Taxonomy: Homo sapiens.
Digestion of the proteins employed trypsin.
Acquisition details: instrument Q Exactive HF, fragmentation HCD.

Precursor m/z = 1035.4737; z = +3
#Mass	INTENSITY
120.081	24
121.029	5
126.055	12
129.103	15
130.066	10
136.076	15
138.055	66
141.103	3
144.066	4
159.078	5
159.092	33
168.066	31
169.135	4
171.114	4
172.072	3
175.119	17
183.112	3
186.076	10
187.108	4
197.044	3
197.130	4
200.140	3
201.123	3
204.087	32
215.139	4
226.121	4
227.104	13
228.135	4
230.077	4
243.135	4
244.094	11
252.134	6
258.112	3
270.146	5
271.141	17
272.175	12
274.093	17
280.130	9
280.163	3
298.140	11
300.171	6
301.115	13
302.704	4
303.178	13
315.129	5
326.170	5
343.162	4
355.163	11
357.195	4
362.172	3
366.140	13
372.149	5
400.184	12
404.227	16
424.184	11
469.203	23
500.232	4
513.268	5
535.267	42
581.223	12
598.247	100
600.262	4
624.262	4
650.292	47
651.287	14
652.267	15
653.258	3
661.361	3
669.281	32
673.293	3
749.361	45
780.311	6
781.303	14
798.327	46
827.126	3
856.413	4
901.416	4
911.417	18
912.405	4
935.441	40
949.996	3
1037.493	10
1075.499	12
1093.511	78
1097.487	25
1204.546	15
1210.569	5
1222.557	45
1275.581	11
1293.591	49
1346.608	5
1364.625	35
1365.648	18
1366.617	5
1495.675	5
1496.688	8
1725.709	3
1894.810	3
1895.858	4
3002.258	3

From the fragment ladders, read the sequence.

In neutral form, the 3+ precursor at m/z 1035.4737 has a mass of 3103.399 Da.

Series: y; read from: C-terminus; start: water plus a proton (19.018):
y1 175.119: +156.101 = R
y(n) 303.178: +128.059 = a gap that fits Q, or A + G (order open)
y(n) 404.227: +101.049 = T
y(n) 535.267: +131.040 = M
y(n) 650.292: +115.025 = D
y(n) 749.361: +99.069 = V
y(n) 935.441: +186.080 = W
y(n) 1093.511: +158.070 = a gap that fits A + S, or G + T (order open)
y(n) 1222.557: +129.046 = E
y(n) 1293.591: +71.034 = A
y(n) 1364.625: +71.034 = A
y(n) 1495.675: +131.050 = M
Beyond the last y ion, up to the whole peptide (MH+): 1608.73 = residues not identified by this step

The b-ion series, read from the N-terminus, with a start of 1.007 (one proton):
b(n) 298.140: +297.133 = residues not identified by this step
b(n) 355.163: +57.023 = G
b(n) 469.203: +114.040 = N
b(n) 598.247: +129.044 = E
b(n) 669.281: +71.034 = A
b(n) 798.327: +129.046 = E
b(n) 911.417: +113.090 = L/I
b(n) 1097.487: +186.070 = W
b(n) 1210.569: +113.082 = L/I

From b 1210.569, y 1495.675 and the neutral mass: 399.17 = residues not identified by this step

These singly charged ions give only part of the sequence: [297.133]GNEAELWL[399.17]MAAE[158.070]WVDMT[128.059]R. Each L may be isoleucine.

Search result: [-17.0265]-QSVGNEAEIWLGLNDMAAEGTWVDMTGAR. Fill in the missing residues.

[-17.0265]-QSV accounts for the 297.133 gap (calc. 297.132).
GLND accounts for the 399.17 gap (calc. 399.175).
GT accounts for the 158.070 gap (calc. 158.069).
GA accounts for the 128.059 gap (calc. 128.059).
Calculated mass 3103.402 Da; observed 3103.399 Da.

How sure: almost certain
Peak labels:
m/z 598.247: b6
m/z 1093.511: y10
m/z 1293.591: y12
m/z 650.292: y6
m/z 798.327: b8
m/z 749.361: y7
m/z 1222.557: y11
m/z 535.267: y5
m/z 935.441: y8
m/z 1364.625: y13
m/z 159.092: imm W
m/z 669.281: b7
m/z 1097.487: b10
m/z 469.203: b5
m/z 911.417: b9
m/z 175.119: y1
m/z 271.141: int. VGN
m/z 404.227: y4
m/z 1204.546: y11-18
m/z 781.303: b8-17
m/z 301.115: int. GNE
m/z 303.178: y3
m/z 272.175: int. IW-28
m/z 400.184: int. VGNE
m/z 581.223: b6-17
m/z 1075.499: y10-18
m/z 298.140: b3
m/z 244.094: int. NE
m/z 355.163: b4
m/z 1275.581: y12-18
m/z 280.130: b3-18
m/z 1496.688: y14 13C
m/z 780.311: b8-18
m/z 300.171: int. IW
m/z 1210.569: b11
m/z 372.149: int. GNEA
m/z 270.146: a3
m/z 159.078: int. GT
m/z 1495.675: y14
m/z 1346.608: y13-18
m/z 1366.617: y25-18(2+)
m/z 315.129: int. NEA
m/z 171.114: int. LG
m/z 215.139: int. EI-28
m/z 243.135: int. EI
m/z 357.195: int. WLG
m/z 230.077: int. ND
m/z 187.108: int. SV
m/z 343.162: int. LND
m/z 228.135: int. LN
m/z 200.140: int. LN-28
m/z 172.072: int. GN